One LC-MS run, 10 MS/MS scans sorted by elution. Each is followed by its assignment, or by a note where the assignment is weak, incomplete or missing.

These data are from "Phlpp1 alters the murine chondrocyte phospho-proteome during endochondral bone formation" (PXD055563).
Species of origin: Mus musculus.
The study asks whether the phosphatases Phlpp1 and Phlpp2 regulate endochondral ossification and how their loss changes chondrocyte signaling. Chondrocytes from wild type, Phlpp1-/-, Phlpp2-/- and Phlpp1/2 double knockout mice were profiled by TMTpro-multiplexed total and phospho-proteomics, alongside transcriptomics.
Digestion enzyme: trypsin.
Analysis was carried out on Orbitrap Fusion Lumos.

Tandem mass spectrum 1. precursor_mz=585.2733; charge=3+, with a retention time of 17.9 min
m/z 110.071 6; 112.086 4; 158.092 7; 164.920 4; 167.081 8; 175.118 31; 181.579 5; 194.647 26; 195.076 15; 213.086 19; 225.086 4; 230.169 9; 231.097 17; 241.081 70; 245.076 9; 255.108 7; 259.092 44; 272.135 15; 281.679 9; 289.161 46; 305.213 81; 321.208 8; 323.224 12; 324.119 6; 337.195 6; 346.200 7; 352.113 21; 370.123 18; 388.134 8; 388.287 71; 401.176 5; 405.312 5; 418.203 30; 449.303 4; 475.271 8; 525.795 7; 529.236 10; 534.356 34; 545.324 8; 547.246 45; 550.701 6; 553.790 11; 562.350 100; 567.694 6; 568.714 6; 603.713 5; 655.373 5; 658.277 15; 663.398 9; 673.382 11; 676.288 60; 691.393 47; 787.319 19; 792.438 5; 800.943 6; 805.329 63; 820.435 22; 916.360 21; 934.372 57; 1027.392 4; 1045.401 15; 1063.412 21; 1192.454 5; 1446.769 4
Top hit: K(+304.21)EEEEEEEENR, favoured, 65%; alternatively (+304.21)-KEEEEEEEENR, outside chance, 35%
Annotation (best match): 562.350 b2 | 305.213 cleaved tag | 241.081 int EE-H2O | 805.329 y6 | 676.288 y5 | 934.372 y7 | 691.393 b3 | 289.161 y2 | 547.246 y4 | 259.092 int EE | 534.356 a2 | 175.118 y1 | 418.203 y3 | 820.435 b4 | 1063.412 y8 | 916.360 y7-H2O | 787.319 y6-H2O | 370.123 int EEE-H2O | 231.097 int EE-CO | 272.135 y2-NH3 | 1045.401 y8-H2O | 658.277 y5-H2O | 673.382 b3-H2O | 529.236 y4-H2O | 281.679 b2(2+) | 663.398 a3 | 545.324 b2-NH3 | 388.134 int EEE | 346.200 b3(2+) | 158.092 y1-NH3 | 337.195 b3-H2O(2+) | 1192.454 y9 | 792.438 a4 | 405.312 a1 | 401.176 y3-NH3 | 112.086 immonium R-NH3

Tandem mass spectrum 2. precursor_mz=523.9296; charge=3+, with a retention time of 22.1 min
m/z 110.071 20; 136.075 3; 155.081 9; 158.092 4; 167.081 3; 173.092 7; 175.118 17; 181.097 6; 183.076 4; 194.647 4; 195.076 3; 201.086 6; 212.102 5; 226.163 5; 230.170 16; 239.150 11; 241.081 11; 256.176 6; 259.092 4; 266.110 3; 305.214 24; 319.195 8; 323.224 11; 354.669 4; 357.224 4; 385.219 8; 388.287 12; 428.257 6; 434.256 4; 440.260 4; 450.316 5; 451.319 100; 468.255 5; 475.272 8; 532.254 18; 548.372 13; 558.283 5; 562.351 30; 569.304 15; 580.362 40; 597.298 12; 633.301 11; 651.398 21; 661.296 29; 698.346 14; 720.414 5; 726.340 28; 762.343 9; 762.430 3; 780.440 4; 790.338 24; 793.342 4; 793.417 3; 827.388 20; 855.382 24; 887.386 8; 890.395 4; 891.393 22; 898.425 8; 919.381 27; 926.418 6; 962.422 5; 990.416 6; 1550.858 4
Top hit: VREM(+15.99)EEEAEK(+304.21), secure, 99%
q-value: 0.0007
Annotation: 451.319 y1 | 580.362 y2 | 562.351 y2-H2O | 661.296 b5 | 726.340 b6-CH4SO | 919.381 b7 | 305.214 cleaved tag | 790.338 b6 | 855.382 b7-CH4SO | 651.398 y3 | 532.254 b4 | 597.298 b5-CH4SO | 239.150 b2-NH3 | 241.081 int EE-H2O | 633.301 a5 | 762.343 a6 | 385.219 b3 | 173.092 int EA-CO | 256.176 b2 | 926.418 b8-CH4SO | 201.086 int EA | 990.416 b8 | 226.163 y1(2+) | 468.255 b4-CH4SO | 962.422 a8 | 183.076 int EA-H2O | 357.224 a3 | 780.440 y4 | 259.092 int EE | 762.430 y4-H2O

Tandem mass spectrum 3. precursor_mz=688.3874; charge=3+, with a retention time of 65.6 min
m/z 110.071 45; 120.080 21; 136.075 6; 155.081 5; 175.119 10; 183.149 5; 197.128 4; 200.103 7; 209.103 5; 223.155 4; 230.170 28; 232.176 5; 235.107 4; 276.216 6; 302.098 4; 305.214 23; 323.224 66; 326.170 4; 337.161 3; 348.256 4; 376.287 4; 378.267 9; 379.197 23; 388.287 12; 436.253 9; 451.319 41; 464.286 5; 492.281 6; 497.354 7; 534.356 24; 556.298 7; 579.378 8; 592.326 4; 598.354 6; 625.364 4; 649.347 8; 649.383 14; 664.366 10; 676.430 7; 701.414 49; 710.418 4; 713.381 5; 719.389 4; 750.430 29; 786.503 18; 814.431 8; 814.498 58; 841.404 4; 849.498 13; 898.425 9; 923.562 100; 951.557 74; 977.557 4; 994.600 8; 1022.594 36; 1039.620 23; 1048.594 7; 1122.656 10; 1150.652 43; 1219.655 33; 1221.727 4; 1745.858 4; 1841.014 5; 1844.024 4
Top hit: (+304.21)-Q(-17.03)IATLHAQVTDM(+15.99)K(+304.21), favoured, 70%; alternatively something unlisted, outside chance, 30%
Annotation: 923.562 a6 | 951.557 b6 | 814.498 b5 | 701.414 b4 | 110.071 immonium H | 1150.652 b8 | 451.319 y1 | 1022.594 b7 | 750.430 y4-CH4SO | 534.356 y2-CH4SO | 305.214 cleaved tag | 786.503 a5 | 649.383 y3-CH4SO | 849.498 y5-CH4SO | 1122.656 a8 | 814.431 y4 | 994.600 a7 | 1048.594 y7-CH4SO | 598.354 y2 | 713.381 y3 | 977.557 y6-CH4SO | 625.364 b9(2+) | 337.161 int HAQ

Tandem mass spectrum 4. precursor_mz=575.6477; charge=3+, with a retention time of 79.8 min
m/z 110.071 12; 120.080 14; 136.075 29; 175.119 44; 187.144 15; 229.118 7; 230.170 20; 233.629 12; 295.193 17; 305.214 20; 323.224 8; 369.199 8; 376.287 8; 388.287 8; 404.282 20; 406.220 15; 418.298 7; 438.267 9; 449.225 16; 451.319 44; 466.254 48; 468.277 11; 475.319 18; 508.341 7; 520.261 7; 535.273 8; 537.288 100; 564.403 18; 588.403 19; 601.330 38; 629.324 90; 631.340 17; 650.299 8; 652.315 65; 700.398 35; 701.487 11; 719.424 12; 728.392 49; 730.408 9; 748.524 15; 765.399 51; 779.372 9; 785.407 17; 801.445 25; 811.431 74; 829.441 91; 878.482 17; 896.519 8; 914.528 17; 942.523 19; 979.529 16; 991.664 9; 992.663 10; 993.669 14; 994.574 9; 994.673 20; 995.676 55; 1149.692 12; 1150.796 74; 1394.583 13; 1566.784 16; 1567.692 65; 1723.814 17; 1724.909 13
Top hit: no confident match

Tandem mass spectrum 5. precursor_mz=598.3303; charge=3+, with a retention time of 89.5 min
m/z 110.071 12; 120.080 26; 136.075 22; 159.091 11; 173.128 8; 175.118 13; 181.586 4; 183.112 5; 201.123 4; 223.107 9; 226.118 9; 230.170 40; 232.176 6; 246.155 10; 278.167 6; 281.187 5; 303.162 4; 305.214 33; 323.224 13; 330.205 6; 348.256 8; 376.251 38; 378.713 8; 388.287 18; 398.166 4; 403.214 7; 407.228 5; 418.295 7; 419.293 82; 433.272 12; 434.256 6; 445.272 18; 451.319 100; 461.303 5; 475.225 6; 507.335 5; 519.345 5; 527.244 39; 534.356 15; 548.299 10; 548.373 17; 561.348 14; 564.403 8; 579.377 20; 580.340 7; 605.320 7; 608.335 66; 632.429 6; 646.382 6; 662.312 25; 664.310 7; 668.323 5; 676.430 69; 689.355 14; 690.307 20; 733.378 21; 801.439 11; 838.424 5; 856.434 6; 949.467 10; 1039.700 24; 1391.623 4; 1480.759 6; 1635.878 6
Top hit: (+304.21)-AC(+47.98)YLSINPQK(+304.21), probable, 90%
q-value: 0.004
Annotation: 451.319 y1 | 676.430 y3 | 527.244 b2 | 376.251 b1 | 305.214 cleaved tag | 662.312 a3 | 136.075 immonium Y | 579.377 y2 | 690.307 b3 | 348.256 a1 | 330.205 y3-NH3(2+)

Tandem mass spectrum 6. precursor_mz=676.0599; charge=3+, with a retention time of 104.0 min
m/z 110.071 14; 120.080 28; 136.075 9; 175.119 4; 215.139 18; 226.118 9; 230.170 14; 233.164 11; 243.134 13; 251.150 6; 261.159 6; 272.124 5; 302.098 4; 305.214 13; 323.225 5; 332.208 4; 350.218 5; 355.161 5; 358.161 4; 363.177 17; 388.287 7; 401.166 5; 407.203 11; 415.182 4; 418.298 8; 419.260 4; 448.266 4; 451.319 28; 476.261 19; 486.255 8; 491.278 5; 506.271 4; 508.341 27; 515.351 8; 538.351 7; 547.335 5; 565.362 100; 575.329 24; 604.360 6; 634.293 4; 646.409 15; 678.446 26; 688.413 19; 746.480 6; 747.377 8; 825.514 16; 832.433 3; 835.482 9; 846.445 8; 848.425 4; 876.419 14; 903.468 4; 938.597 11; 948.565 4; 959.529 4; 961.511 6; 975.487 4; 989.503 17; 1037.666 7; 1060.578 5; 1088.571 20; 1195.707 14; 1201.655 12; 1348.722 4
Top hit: IEDGVPQHLVLFLGGK(+304.21), secure, 99%
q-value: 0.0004
Annotation: 565.362 y3 | 451.319 y1 | 120.080 immonium F | 508.341 y2 | 678.446 y4 | 575.329 int PQHLV | 1088.571 b10 | 476.261 int PQHL | 688.413 int PQHLVL | 215.139 a2 | 989.503 b9 | 363.177 int PQH | 825.514 y5 | 876.419 b8 | 110.071 immonium H | 305.214 cleaved tag | 243.134 b2 | 1201.655 b11 | 938.597 y6 | 233.164 int LF-CO | 226.118 int PQ | 486.255 b9-H2O(2+) | 1037.666 y7 | 251.150 int HL | 261.159 int LF | 961.511 a9 | 1060.578 a10 | 350.218 int HLV | 401.166 int EDGV | 272.124 int DGV | 358.161 b3 | 415.182 b4 | 1348.722 b12 | 848.425 a8 | 302.098 int EDG

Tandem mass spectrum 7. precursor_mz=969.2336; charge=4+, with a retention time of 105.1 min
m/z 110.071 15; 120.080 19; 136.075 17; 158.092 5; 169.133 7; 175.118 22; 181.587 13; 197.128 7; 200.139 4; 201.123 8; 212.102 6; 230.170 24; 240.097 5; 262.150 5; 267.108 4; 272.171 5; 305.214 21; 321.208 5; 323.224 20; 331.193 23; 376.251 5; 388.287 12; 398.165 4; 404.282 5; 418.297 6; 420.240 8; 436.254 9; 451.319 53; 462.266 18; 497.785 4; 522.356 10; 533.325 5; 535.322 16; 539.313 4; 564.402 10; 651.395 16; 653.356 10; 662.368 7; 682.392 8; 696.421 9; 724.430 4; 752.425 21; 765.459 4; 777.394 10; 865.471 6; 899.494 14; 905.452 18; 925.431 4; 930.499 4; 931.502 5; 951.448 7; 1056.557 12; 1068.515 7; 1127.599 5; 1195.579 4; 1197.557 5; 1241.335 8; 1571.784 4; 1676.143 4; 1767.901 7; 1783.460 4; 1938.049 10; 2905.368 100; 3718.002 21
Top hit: (+304.21)-DIEN(+0.98)QYETQITQIEHEVSSSGQEVQSSAK(+304.21), probable, 90%
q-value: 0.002
Annotation: 451.319 y1 | 305.214 cleaved tag | 905.452 b5 | 136.075 immonium Y | 110.071 immonium H | 522.356 y2 | 777.394 b4 | 696.421 y4 | 420.240 b1 | 1068.515 b6 | 662.368 b3 | 533.325 b2 | 1197.557 b7

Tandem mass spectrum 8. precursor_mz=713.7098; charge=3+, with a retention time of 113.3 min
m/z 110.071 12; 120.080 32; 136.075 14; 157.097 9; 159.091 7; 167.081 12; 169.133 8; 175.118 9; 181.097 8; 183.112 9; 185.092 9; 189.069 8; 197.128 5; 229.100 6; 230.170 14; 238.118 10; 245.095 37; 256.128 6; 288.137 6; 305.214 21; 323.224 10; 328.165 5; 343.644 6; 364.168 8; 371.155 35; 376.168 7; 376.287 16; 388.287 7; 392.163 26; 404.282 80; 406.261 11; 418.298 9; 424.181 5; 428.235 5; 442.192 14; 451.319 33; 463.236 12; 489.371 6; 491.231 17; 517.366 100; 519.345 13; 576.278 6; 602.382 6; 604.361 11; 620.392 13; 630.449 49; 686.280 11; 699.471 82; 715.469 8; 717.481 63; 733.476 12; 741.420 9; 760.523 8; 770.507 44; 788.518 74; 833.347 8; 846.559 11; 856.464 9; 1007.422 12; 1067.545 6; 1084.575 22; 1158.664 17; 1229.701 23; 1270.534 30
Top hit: (+304.21)-VIISAPSADAPMFVM(+15.99)GVN, uncertain, 40%; alternatively (+304.21)-VIISAPSADAPM(+15.99)FVMGVN, outside chance, 35%; alternatively (+304.21)-VIISAPSADAP(+15.99)MFVMGVN, outside chance, 10%
Annotation (best match): 517.366 b2 | 699.471 b4-H2O | 404.282 b1 | 788.518 b5 | 717.481 b4 | 630.449 b3 | 770.507 b5-H2O | 371.155 int PSAD | 120.080 immonium F | 1229.701 b10 | 305.214 cleaved tag | 1158.664 b9 | 376.287 a1 | 442.192 int PSADA | 167.081 int PS-H2O | 238.118 int SAP-H2O | 185.092 int PS | 157.097 int GV | 760.523 a5 | 376.168 int PMF | 256.128 int SAP | 489.371 a2 | 229.100 int PM

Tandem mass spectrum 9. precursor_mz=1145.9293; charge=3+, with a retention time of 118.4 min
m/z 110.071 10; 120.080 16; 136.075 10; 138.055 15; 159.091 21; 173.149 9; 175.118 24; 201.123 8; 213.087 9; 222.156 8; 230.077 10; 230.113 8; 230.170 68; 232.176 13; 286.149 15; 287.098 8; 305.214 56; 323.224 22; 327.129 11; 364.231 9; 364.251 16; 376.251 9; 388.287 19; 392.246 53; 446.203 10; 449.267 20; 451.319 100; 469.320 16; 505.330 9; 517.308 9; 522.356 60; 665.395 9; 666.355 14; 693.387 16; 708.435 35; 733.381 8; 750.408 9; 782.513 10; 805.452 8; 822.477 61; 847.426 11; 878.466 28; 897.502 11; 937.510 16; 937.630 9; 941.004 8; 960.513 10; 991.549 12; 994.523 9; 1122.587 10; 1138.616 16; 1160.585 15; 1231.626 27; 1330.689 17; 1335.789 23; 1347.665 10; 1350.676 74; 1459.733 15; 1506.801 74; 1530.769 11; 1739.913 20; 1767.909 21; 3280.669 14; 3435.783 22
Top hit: (+304.21)-SGPFGQLFRPDNFIFGQTGAGN(+0.98)NWAK(+304.21), secure, 98%
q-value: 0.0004
Annotation: 451.319 y1 | 1506.801 b11 | 822.477 y4 | 522.356 y2 | 305.214 cleaved tag | 392.246 b1 | 708.435 y3 | 878.466 b6 | 3435.783 prec | 1767.909 b13 | 159.091 immonium W | 449.267 b2 | 1739.913 a13 | 364.251 a1 | 693.387 b4 | 1138.616 b8 | 120.080 immonium F | 937.510 y5 | 991.549 b7 | 327.129 int PDN | 230.077 int DN | 1122.587 y8 | 213.087 int PD | 505.330 y2-NH3 | 750.408 b5 | 994.523 y6 | 665.395 a4 | 287.098 int GN(+0.98)N | 941.004 b14(2+) | 805.452 y4-NH3 | 230.113 int QT

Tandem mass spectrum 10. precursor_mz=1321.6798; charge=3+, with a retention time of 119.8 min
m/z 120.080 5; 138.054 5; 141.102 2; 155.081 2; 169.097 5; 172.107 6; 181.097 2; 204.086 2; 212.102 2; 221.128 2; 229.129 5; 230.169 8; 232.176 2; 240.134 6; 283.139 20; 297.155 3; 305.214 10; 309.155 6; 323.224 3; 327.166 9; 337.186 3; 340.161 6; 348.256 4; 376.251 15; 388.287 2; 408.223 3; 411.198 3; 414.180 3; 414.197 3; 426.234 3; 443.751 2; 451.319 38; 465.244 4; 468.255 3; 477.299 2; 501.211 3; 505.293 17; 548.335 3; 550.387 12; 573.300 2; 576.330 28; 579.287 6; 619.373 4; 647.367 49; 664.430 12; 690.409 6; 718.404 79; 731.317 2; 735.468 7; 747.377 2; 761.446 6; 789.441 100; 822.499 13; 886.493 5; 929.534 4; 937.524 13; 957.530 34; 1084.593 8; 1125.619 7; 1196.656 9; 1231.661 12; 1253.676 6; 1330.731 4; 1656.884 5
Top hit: (+304.21)-AEAAAAPAPAAGPGQMSFTFASPTQVFFDSANVK(+304.21), secure, 99%
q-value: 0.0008
Annotation: 789.441 b6 | 718.404 b5 | 647.367 b4 | 451.319 y1 | 957.530 b8 | 576.330 b3 | 283.139 int PGQ | 505.293 b2 | 376.251 b1 | 822.499 y5 | 937.524 y6 | 664.430 y3 | 1231.661 y8 | 550.387 y2 | 305.214 cleaved tag | 1196.656 b11 | 327.166 int PTQ | 1084.593 y7 | 1125.619 b10 | 735.468 y4 | 309.155 int PTQ-H2O | 690.409 a5 | 1253.676 b12 | 240.134 int AAP | 340.161 int GPGQ | 761.446 a6 | 169.097 int AP | 120.080 immonium F | 886.493 b7 | 1656.884 y12 | 929.534 a8 | 619.373 a4 | 465.244 int PAPAAG | 348.256 a1 | 1330.731 y9 | 414.180 int PGQM | 426.234 int PTQV | 297.155 int PAAG | 337.186 int APAP | 548.335 a3 | 414.197 int SPTQ | 501.211 int PGQMS | 408.223 int PAPAA | 155.081 int GP | 573.300 int PTQVF | 212.102 int GPG | 141.102 int AP-CO | 477.299 a2